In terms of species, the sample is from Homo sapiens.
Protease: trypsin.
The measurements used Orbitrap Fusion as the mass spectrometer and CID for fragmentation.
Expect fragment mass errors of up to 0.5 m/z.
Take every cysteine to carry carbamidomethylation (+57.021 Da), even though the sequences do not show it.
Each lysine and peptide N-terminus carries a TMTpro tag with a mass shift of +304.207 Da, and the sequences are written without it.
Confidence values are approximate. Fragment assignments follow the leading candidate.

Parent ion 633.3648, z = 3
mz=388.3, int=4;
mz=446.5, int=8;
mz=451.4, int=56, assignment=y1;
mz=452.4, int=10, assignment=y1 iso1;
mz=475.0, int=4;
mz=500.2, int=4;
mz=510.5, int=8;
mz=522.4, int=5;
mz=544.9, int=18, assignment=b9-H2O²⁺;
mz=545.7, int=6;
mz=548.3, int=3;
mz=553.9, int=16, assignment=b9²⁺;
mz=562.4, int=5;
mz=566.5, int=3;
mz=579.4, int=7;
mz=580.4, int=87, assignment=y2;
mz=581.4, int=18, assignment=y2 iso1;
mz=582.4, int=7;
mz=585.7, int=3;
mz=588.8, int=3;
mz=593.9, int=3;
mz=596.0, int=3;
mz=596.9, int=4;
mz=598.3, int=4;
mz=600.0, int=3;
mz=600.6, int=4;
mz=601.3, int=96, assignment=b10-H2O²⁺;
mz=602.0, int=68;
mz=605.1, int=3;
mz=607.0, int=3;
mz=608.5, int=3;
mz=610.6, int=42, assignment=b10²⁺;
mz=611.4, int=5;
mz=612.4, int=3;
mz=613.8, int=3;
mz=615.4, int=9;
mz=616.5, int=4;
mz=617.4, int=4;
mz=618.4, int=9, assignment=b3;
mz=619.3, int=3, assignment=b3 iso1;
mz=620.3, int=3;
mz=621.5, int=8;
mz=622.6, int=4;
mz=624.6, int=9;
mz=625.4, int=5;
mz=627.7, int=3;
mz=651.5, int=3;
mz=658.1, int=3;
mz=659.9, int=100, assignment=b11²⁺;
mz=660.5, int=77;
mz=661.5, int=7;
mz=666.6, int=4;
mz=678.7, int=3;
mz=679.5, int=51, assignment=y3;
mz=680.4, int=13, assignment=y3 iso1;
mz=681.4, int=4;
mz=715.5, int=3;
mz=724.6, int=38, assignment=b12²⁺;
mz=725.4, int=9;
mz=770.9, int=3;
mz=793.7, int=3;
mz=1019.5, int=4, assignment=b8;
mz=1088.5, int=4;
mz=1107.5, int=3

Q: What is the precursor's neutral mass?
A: 1897.073 Da, obtained as 3 × (m/z − 1.00728).

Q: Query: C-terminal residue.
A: K, that is, lysine.

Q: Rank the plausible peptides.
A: EALSGGEASLVEK
Estimated confidence: near certain, 99%

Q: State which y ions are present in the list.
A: y1, y2 and y3.

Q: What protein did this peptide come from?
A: MAP7 domain-containing protein 2 (MAP7D2, Q96T17), residues 243 to 255.